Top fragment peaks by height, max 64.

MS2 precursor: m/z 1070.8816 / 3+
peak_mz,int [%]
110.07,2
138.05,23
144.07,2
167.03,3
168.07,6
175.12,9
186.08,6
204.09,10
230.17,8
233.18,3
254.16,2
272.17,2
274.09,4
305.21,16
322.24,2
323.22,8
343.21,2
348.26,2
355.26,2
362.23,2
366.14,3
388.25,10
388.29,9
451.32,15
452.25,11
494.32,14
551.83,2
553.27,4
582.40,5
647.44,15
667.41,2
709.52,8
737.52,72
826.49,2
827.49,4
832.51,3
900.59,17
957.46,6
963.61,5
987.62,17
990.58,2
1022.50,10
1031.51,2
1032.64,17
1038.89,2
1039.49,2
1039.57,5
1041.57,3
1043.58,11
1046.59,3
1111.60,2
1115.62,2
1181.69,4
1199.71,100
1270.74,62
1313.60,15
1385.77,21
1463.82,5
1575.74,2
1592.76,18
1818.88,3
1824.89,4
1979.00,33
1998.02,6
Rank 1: [+304.2071]-K[+304.2071]PES[+79.9663]PYGNLC[+45.9877]DAPDSPRPVK[+304.2071] isolated at M+2
Estimated probability: 90%
Could also be: n/a
Protein's organism: Homo sapiens
Fragment annotation: internal PR at 254.16, cleaved tag at 305.21, y1 at 451.32, y6 2+ at 494.32, y7 2+ at 551.83, internal PDSPR at 553.27, y3 at 647.44, a1 at 709.52, b1 at 737.52, y5 at 900.59, b3 at 963.61, y6 at 987.62, y16-NH3 2+ at 1031.51, b4-H3PO4 at 1032.64, y8-H2O at 1181.69, y8 at 1199.71, y9 at 1270.74, y10 at 1385.77, b8-H3PO4 at 1463.82

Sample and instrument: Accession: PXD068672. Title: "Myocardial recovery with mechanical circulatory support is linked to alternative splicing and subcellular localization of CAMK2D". Biological source: Homo sapiens. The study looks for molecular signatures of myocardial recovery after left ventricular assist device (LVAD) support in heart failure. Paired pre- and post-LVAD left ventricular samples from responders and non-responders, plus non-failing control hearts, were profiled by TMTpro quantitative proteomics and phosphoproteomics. Experimental condition: material: left ventricular myocardium. The digest was prepared with trypsin. MS instrument: Q Exactive HF-X. These are deconvoluted peaks, so an ion of higher charge, the precursor included, can appear at its 1+ m/z.